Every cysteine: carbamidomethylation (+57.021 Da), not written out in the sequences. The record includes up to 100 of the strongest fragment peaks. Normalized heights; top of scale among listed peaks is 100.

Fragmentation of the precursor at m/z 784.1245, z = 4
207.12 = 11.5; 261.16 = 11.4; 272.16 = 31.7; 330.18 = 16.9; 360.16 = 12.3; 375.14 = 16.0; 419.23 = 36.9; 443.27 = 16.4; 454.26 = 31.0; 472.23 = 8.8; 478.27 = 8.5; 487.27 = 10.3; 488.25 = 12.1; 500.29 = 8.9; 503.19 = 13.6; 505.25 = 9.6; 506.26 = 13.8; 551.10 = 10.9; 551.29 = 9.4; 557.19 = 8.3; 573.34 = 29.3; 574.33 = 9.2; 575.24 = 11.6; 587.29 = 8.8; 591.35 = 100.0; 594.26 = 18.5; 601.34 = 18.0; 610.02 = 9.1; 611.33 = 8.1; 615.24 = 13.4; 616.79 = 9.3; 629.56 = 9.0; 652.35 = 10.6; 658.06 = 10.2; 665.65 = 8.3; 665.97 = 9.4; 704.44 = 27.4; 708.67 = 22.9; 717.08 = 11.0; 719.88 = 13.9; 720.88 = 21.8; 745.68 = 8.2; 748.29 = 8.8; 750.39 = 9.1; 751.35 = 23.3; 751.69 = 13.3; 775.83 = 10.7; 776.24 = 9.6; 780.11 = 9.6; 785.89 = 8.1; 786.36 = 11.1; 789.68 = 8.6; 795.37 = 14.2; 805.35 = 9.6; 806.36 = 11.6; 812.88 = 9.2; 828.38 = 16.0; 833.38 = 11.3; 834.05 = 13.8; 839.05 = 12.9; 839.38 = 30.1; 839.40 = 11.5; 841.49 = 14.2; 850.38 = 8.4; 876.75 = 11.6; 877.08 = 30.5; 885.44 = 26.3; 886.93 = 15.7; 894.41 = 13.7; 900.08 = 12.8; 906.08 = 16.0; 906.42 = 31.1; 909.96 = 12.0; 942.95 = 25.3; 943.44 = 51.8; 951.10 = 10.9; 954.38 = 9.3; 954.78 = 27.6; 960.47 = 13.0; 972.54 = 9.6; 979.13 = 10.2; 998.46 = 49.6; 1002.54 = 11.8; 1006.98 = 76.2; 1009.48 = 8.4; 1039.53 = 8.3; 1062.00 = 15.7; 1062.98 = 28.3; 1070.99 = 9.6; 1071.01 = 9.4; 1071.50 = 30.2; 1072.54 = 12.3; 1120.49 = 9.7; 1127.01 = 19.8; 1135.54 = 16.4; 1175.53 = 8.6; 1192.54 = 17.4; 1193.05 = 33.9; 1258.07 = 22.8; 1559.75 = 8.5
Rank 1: TGLFSLMNKQ[+0.9840]QDSDEHSLEMHLPYIAK - 50%; TGLFSLMN[+0.9840]KQQDSDEHSLEMHLPYIAK - 20%; TGLFSLMNKQQ[+0.9840]DSDEHSLEMHLPYIAK - 15%; TGLFSLMNKQQDSDEHSLEMHLPYIAK with an M+1 precursor - 5%
Neutral mass: 3132.469 Da
Peak assignments, taking the likeliest candidate:
| m/z | ion |
|---|---|
| 272.16 | b3 |
| 419.23 | b4 |
| 488.25 | b5-H2O |
| 506.26 | b5 |
| 551.29 | y9++ |
| 574.33 | y5-NH3 |
| 591.35 | y5 |
| 601.34 | b6-H2O |
| 704.44 | y6 |
| 719.88 | y12++ |
| 750.39 | b7 |
| 795.37 | y20+++ |
| 839.05 | y21+++ |
| 839.38 | b15-H2O++ |
| 841.49 | y7 |
| 876.75 | y22+++ |
| 877.08 | y22+++ M+1 |
| 885.44 | y15++ |
| 942.95 | y16++ |
| 943.44 | y16++ M+1 |
| 954.78 | y24+++ |
| 972.54 | y8 |
| 998.46 | y17-NH3++ |
| 1006.98 | y17++ |
| 1062.98 | y18-NH3++ |
| 1071.50 | y18++ |
| 1127.01 | y19-NH3++ |
| 1135.54 | y19++ |
| 1192.54 | y20++ |
| 1193.05 | y20++ M+1 |
| 1258.07 | y21++ |

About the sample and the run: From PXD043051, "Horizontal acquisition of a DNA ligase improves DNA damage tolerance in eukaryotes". Sample from Adineta vaga. Recorded for this sample: material: whole animal soluble protein extract. Enzymatic digestion was performed using trypsin. Source instrument: timsTOF Pro.